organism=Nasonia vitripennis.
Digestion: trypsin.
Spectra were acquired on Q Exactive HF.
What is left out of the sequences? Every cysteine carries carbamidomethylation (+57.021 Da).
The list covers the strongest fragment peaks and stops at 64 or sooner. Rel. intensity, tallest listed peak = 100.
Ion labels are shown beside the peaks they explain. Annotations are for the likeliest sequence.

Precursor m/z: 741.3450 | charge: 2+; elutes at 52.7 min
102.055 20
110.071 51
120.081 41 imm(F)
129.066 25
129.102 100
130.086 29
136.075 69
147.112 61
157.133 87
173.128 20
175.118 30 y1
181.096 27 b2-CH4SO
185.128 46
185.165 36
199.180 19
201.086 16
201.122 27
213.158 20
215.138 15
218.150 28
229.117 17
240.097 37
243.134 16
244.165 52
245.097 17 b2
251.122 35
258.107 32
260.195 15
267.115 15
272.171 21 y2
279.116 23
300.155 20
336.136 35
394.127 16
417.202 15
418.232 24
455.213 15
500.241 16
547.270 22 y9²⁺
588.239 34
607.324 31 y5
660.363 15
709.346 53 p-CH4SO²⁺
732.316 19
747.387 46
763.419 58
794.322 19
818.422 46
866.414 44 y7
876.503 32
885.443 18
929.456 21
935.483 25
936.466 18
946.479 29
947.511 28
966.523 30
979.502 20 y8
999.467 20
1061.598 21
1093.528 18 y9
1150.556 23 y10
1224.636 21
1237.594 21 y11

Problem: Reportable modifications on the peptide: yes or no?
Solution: Yes. Reportable: oxidation on M1.

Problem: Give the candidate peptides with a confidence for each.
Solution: M[Oxidation]PSGNICVSFTPR, 0.99

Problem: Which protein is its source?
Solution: Calponin-homology (CH) domain-containing protein (A0A7M7QGZ6), residues 1786 to 1798; number of other genes with the same peptide: 4.